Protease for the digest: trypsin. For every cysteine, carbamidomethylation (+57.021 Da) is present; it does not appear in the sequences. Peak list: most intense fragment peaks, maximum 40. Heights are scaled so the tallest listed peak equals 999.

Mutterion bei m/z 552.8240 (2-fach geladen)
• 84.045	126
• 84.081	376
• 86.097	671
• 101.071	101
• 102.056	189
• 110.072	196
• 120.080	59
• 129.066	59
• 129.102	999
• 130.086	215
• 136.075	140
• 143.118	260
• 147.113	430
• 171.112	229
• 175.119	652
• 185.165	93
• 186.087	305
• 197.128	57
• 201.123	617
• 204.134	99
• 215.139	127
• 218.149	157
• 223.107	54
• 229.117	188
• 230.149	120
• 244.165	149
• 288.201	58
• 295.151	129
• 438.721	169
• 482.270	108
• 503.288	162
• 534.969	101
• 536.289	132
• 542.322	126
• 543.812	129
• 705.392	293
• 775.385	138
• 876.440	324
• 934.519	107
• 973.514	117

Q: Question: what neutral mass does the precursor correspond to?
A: 1103.633 Da, obtained as 2 × (m/z − 1.00728).

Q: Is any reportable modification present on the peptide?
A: No, nothing to report.

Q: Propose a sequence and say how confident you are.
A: VATKYPNIAK
Match confidence: 0.99
Runners-up: nothing close

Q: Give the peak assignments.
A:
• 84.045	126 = ?
• 84.081	376 = imm. K-NH3
• 86.097	671 = imm. L/I
• 101.071	101 = ?
• 102.056	189 = ?
• 110.072	196 = ?
• 120.080	59 = ?
• 129.066	59 = ?
• 129.102	999 = y1-H2O
• 130.086	215 = y1-NH3
• 136.075	140 = imm. Y
• 143.118	260 = a2
• 147.113	430 = y1
• 171.112	229 = b2
• 175.119	652 = ?
• 185.165	93 = ?
• 186.087	305 = ?
• 197.128	57 = ?
• 201.123	617 = y2-NH3
• 204.134	99 = ?
• 215.139	127 = ?
• 218.149	157 = y2
• 223.107	54 = ?
• 229.117	188 = ?
• 230.149	120 = int(TK)
• 244.165	149 = a3
• 288.201	58 = ?
• 295.151	129 = ?
• 438.721	169 = ?
• 482.270	108 = ?
• 503.288	162 = y9^2+
• 534.969	101 = ?
• 536.289	132 = ?
• 542.322	126 = y5
• 543.812	129 = parent-H2O^2+
• 705.392	293 = y6
• 775.385	138 = ?
• 876.440	324 = ?
• 934.519	107 = ?
• 973.514	117 = ?

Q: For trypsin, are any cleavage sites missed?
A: 1, located after K4.